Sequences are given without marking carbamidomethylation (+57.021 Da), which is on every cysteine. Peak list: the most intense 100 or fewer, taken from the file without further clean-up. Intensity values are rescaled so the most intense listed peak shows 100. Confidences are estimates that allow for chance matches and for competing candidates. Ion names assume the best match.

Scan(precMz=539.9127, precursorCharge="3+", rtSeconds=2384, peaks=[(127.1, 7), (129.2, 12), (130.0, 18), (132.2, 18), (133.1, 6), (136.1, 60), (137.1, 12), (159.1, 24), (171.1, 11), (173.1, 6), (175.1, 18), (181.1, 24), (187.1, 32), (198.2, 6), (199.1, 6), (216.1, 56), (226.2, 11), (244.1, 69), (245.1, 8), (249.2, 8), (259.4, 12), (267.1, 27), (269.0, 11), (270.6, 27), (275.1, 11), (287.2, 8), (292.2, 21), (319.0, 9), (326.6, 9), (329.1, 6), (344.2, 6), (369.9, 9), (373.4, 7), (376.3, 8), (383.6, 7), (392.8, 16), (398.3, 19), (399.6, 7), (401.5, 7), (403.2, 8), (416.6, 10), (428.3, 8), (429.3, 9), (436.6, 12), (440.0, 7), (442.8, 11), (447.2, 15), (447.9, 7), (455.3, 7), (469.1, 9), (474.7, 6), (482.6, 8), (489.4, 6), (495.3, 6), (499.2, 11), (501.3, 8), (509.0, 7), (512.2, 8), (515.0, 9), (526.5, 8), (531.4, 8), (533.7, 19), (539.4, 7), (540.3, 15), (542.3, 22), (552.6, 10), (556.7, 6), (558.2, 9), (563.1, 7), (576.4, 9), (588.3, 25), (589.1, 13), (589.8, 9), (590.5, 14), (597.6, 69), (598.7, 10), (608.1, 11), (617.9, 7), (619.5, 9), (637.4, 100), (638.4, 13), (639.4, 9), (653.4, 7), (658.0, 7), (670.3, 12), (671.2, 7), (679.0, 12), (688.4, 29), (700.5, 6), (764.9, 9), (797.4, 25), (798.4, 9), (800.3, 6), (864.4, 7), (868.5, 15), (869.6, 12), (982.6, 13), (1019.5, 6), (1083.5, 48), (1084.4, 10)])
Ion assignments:
175.1: y1
403.2: y3
637.4: y5
797.4: y6
868.5: y7
982.6: y8
1083.5: y9
542.3: y9^2
244.1: b2
216.1: a2
136.1: imm. Y
159.1: imm. W
638.4: y5 isotope
798.4: y6 isotope
1084.4: y9 isotope
Best candidate: GWYQTNACPHLDR 0.99
Mods: only the fixed ones; Error: +0.5 ppm; Intensity explained: 34%; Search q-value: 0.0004; From protein: Uncharacterized protein (BK022_21975, A0A1S1P1P1); Position in protein: 31-43; Organism: Methylorubrum extorquens

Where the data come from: The sample was sourced from Methylorubrum extorquens PA1. The sample: strain: PA1; material: bacterial cells. The digesting enzyme was trypsin. The measurements used Orbitrap Fusion as the mass spectrometer and HCD for fragmentation. Expect fragment mass errors of up to 0.5 m/z.